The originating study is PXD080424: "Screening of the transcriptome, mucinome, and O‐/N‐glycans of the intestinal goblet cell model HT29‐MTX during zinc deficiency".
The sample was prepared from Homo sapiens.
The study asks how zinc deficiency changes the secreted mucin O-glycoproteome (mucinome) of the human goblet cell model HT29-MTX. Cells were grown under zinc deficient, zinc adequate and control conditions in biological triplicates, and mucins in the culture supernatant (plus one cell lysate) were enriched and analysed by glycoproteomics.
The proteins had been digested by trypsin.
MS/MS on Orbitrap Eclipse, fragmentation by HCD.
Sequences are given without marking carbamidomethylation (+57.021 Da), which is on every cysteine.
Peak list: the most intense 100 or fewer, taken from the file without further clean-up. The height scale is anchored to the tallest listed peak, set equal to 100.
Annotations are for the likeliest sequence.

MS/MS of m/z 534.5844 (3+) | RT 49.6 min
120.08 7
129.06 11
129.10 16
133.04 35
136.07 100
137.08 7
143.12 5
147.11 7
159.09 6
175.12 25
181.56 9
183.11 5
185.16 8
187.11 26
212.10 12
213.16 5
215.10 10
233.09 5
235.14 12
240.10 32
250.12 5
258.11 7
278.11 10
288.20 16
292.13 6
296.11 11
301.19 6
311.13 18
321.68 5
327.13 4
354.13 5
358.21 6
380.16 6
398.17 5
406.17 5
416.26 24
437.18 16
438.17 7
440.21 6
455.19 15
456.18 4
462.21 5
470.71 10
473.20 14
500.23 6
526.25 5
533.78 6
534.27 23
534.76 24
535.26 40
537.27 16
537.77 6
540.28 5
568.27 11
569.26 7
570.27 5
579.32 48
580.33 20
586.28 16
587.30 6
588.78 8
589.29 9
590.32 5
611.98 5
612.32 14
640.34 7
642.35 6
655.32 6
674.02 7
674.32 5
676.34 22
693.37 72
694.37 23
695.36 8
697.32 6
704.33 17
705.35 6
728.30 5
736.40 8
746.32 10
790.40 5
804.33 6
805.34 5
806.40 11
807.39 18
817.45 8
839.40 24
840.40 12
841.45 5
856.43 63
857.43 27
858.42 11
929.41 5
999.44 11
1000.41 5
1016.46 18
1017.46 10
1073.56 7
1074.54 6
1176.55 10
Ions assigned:
ion	m/z
imm C(cam)	133.04
imm Y	136.07
imm Y iso1	137.08
y1	175.12
b2-H2O	240.10
internal YN-CO	250.12
b2	258.11
internal YN	278.11
y2	288.20
b3-H2O	311.13
b4-H2O	398.17
internal NYQ	406.17
y3	416.26
b5-H2O	455.19
b5	473.20
b6-H2O	568.27
b6-NH3	569.26
b6-NH3 iso1	570.27
y4	579.32
y4 iso1	580.33
b6	586.28
y5-NH3	676.34
y5	693.37
y5 iso1	694.37
b7-H2O	728.30
b7	746.32
y6-NH3	839.40
y6-NH3 iso1	840.40
y6	856.43
y6 iso1	857.43
y7	1016.46
y7 iso1	1017.46
Leading candidate: EQASGLCYNYQIR
Est. probability: 99%
PTMs: only the fixed ones
Formula: C68H104N20O23S
Theoretical neutral mass: 1600.7304 Da
Error: +0.6 ppm
Matched intensity: 54%
Bonds covered: 9 of 12
Source protein: Mucin-5AC (MUC5AC, P98088)
Position in protein: 1460-1472
Taxon: Homo sapiens
Precursor neutral mass: 1600.731 Da
Stretches of unproven order: E1-Q2, A3-G5